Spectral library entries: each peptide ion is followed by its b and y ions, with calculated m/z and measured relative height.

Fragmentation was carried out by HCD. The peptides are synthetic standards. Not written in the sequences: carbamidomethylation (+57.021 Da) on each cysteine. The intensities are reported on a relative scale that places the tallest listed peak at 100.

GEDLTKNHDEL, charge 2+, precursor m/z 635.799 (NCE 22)
  (570.252; 100) (b10++)
  (505.731; 37) (b9++)
  (542.767; 32) (y9++)
  (856.416; 17) (y7)
  (302.098; 16) (b3)
  (485.254; 12) (y8++)
  (755.368; 10) (y6)
  (1010.454; 9) (b9)
  (895.427; 8) (b8)
  (516.230; 7) (b5)
  (187.071; 7) (b2)
  (415.182; 6) (b4)
  (1084.527; 5) (y9)
  (261.145; 5) (y2)
  (376.171; 5) (y3)
  (513.230; 5) (y4)
  (448.217; 4) (b8++)
  (607.288; 4) (y10++)
  (969.500; 3) (y8)
  (758.368; 3) (b7)
  (644.325; 1) (b6)
  (132.102; 1) (y1)
  (1139.496; 1) (b10)
  (428.712; 1) (y7++)

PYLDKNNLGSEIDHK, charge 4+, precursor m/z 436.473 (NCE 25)
  (399.199; 100) (y3)
  (549.278; 94) (y14+++)
  (512.283; 93) (y4)
  (393.193; 69) (y7++)
  (494.923; 65) (y13+++)
  (785.379; 58) (y7)
  (284.172; 47) (y2)
  (489.234; 45) (b4)
  (256.645; 45) (y4++)
  (261.123; 44) (b2)
  (616.301; 44) (b11++)
  (423.211; 40) (b7++)
  (147.113; 33) (y1)
  (641.325; 26) (y5)
  (685.339; 26) (y12++)
  (449.735; 24) (y8++)
  (508.264; 23) (b9++)
  (551.780; 19) (b10++)
  (374.207; 18) (b3)
  (142.589; 16) (y2++)

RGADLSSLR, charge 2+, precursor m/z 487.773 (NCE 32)
  (400.194; 100) (b4)
  (575.351; 98) (y5)
  (175.119; 68) (y1)
  (687.342; 30) (b7)
  (818.437; 30) (y8)
  (800.426; 22) (b8)
  (600.310; 10) (b6)
  (513.278; 7) (b5)
  (462.267; 6) (y4)
  (288.203; 6) (y2)
  (761.415; 5) (y7)
  (690.378; 4) (y6)
  (285.167; 3) (b3)
  (375.235; 3) (y3)
  (214.130; 1) (b2)

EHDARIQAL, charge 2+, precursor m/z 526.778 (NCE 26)
  (786.447; 100) (y7)
  (461.230; 53) (b8++)
  (462.257; 49) (y8++)
  (267.109; 49) (b2)
  (425.712; 29) (b7++)
  (671.420; 23) (y6)
  (203.139; 20) (y2)
  (132.102; 10) (y1)
  (850.417; 10) (b7)
  (382.136; 8) (b3)
  (600.383; 8) (y5)
  (921.454; 5) (b8)
  (331.198; 4) (y3)
  (722.358; 4) (b6)
  (609.274; 4) (b5)
  (444.282; 3) (y4)
  (453.173; 1) (b4)
  (361.683; 1) (b6++)

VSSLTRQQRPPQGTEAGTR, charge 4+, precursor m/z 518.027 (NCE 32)
  (657.344; 100) (y18+++)
  (628.333; 54) (y17+++)
  (599.322; 4) (y16+++)
  (561.628; 4) (y15+++)
  (404.225; 3) (y4)
  (187.108; 3) (b2)
  (507.254; 2) (y10++)
  (533.268; 2) (y5)
  (833.437; 2) (b15++)
  (713.363; 2) (y13++)
  (691.337; 1) (y7)
  (175.119; 1) (y1)
  (1013.501; 1) (y10)
  (479.264; 1) (b13+++)
  (333.188; 1) (y3)
  (649.334; 1) (y12++)
  (718.392; 1) (b13++)
  (634.315; 1) (y6)
  (585.305; 1) (y11++)
  (768.916; 1) (b14++)
  (916.448; 1) (y9)
  (555.960; 1) (b15+++)
  (527.945; 1) (y14+++)
  (458.728; 1) (y9++)
  (632.329; 1) (b18+++)
  (689.881; 1) (b12++)
  (276.167; 1) (y2)
  (167.098; 1) (y3++)

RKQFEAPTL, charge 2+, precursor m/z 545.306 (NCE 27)
  (760.410; 100) (b6)
  (330.202; 62) (y3)
  (479.759; 54) (b8++)
  (429.235; 38) (b7++)
  (689.373; 23) (b5)
  (401.239; 9) (y4)
  (380.709; 7) (b6++)
  (233.150; 6) (y2)
  (958.510; 6) (b8)
  (413.262; 4) (b3)
  (560.330; 4) (b4)
  (132.102; 3) (y1)
  (285.203; 2) (b2)
  (857.463; 1) (b7)

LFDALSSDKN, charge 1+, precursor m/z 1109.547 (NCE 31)
  (376.183; 100) (y3)
  (376.187; 100) (b3)
  (447.224; 80) (b4)
  (550.247; 57) (y5)
  (261.156; 44) (y2)
  (261.160; 44) (b2)
  (463.215; 25) (y4)
  (663.331; 22) (y6)
  (560.308; 17) (b5)

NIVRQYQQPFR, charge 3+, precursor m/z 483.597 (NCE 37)
  (611.328; 100) (y9++)
  (419.240; 71) (y3)
  (175.119; 35) (y1)
  (547.299; 24) (y4)
  (675.357; 23) (y5)
  (561.794; 18) (y8++)
  (966.479; 14) (y7)
  (483.304; 12) (b4)
  (667.870; 10) (y10++)
  (838.421; 10) (y6)
  (322.187; 9) (y2)
  (228.134; 9) (b2)
  (210.124; 7) (y3++)
  (774.426; 5) (b6)
  (902.484; 4) (b7)
  (338.182; 1) (y5++)

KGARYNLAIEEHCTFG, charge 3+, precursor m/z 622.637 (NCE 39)
  (690.368; 100) (b6)
  (874.489; 87) (b8)
  (437.748; 68) (b8++)
  (1245.659; 64) (b11)
  (223.108; 63) (y2)
  (345.688; 42) (b6++)
  (402.230; 38) (b7++)
  (1116.616; 35) (b10)
  (494.290; 34) (b9++)
  (558.812; 32) (b10++)
  (803.452; 32) (b7)
  (621.245; 31) (y5)
  (186.124; 24) (b2)
  (576.325; 19) (b5)

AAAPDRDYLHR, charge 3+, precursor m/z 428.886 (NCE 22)
  (571.789; 100) (y9++)
  (536.270; 92) (y8++)
  (607.307; 36) (y10++)
  (143.081; 25) (b2)
  (214.119; 9) (b3)
  (175.119; 4) (y1)
  (430.230; 3) (y6++)
  (487.744; 3) (y7++)
  (588.325; 2) (y4)
  (312.178; 1) (y2)
  (425.262; 1) (y3)
  (294.666; 1) (y4++)